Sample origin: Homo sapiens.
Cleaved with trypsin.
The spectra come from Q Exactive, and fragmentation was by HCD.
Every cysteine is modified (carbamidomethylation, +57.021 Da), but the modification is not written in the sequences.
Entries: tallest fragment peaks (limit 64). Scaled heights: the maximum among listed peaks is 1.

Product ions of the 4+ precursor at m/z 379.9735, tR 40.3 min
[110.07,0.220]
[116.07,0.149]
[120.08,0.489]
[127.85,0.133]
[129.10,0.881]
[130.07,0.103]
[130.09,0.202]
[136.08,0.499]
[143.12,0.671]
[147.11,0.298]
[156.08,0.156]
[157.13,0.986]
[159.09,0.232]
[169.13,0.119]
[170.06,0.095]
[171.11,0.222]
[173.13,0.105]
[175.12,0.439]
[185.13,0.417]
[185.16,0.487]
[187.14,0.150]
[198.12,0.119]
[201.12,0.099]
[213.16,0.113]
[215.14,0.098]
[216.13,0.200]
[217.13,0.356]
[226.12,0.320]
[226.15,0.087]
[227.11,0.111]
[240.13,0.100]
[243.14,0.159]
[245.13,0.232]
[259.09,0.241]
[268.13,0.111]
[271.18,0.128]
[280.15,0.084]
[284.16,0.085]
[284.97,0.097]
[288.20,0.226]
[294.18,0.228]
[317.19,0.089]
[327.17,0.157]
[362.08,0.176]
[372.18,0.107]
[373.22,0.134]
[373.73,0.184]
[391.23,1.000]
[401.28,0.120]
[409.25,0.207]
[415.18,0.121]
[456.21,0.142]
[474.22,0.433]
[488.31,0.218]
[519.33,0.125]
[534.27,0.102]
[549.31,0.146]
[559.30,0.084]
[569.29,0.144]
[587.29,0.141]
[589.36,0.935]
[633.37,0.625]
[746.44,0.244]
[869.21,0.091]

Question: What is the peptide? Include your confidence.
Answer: SKEEILAINKPFK [99%]

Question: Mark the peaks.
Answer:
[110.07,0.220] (?)
[116.07,0.149] (?)
[120.08,0.489] (imm. F)
[127.85,0.133] (?)
[129.10,0.881] (y1-18)
[130.07,0.103] (?)
[130.09,0.202] (y1-17)
[136.08,0.499] (?)
[143.12,0.671] (?)
[147.11,0.298] (y1)
[156.08,0.156] (?)
[157.13,0.986] (?)
[159.09,0.232] (?)
[169.13,0.119] (?)
[170.06,0.095] (?)
[171.11,0.222] (?)
[173.13,0.105] (?)
[175.12,0.439] (?)
[185.13,0.417] (?)
[185.16,0.487] (?)
[187.14,0.150] (?)
[198.12,0.119] (b2-18)
[201.12,0.099] (?)
[213.16,0.113] (?)
[215.14,0.098] (?)
[216.13,0.200] (b2)
[217.13,0.356] (?)
[226.12,0.320] (?)
[226.15,0.087] (?)
[227.11,0.111] (?)
[240.13,0.100] (?)
[243.14,0.159] (?)
[245.13,0.232] (?)
[259.09,0.241] (?)
[268.13,0.111] (?)
[271.18,0.128] (?)
[280.15,0.084] (?)
[284.16,0.085] (?)
[284.97,0.097] (?)
[288.20,0.226] (?)
[294.18,0.228] (y2)
[317.19,0.089] (y5^2)
[327.17,0.157] (b3-18)
[362.08,0.176] (?)
[372.18,0.107] (internal EEI)
[373.22,0.134] (y3-18)
[373.73,0.184] (y6^2)
[391.23,1.000] (y3)
[401.28,0.120] (?)
[409.25,0.207] (y7^2)
[415.18,0.121] (?)
[456.21,0.142] (b4-18)
[474.22,0.433] (b4)
[488.31,0.218] (?)
[519.33,0.125] (y4)
[534.27,0.102] (?)
[549.31,0.146] (?)
[559.30,0.084] (?)
[569.29,0.144] (b5-18)
[587.29,0.141] (?)
[589.36,0.935] (?)
[633.37,0.625] (y5)
[746.44,0.244] (y6)
[869.21,0.091] (?)